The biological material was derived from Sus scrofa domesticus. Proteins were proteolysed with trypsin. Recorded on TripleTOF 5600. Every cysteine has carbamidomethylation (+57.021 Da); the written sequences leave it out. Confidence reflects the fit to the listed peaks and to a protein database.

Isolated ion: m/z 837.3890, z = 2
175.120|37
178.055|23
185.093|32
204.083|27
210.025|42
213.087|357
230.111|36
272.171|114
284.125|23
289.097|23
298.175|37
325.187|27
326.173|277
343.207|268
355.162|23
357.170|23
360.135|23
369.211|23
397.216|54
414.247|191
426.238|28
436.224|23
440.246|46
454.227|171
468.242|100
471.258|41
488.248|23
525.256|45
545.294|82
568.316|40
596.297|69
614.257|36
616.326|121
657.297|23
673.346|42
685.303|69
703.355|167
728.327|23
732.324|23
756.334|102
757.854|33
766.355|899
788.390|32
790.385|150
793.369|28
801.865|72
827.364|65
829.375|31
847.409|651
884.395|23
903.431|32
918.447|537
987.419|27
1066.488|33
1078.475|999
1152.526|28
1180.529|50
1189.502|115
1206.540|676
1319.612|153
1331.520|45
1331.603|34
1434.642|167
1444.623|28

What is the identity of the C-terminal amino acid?
Arginine, symbol R.

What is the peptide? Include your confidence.
AAPDLQCAGSSAMAPAR (confidence 0.99)

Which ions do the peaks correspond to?
175.120 y1, 185.093 int PD-CO, 213.087 int PD, 284.125 int APD, 289.097 int QC, 326.173 int PDL, 343.207 y3, 355.162 b4, 360.135 int QCA, 397.216 y4-NH3, 414.247 y4, 454.227 int PDLQ, 468.242 b5, 545.294 y5, 596.297 b6, 614.257 int PDLQC, 616.326 y6, 703.355 y7, 756.334 b7, 757.854 y15-NH3^2+, 766.355 y15^2+, 790.385 y8, 793.369 y16-NH3^2+, 801.865 y16^2+, 827.364 b8, 847.409 y9, 884.395 b9, 918.447 y10, 1078.475 y11, 1189.502 y12-NH3, 1206.540 y12, 1319.612 y13, 1434.642 y14

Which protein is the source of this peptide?
Triosephosphate isomerase (A0A8D1F0W1), residues 26 to 42 (not unique: other genes encoding it, 2).

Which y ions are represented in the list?
y1, y3, y4, y5, y6, y7, y8, y9, y10, y11, y12, y13, y14, y15 and y16.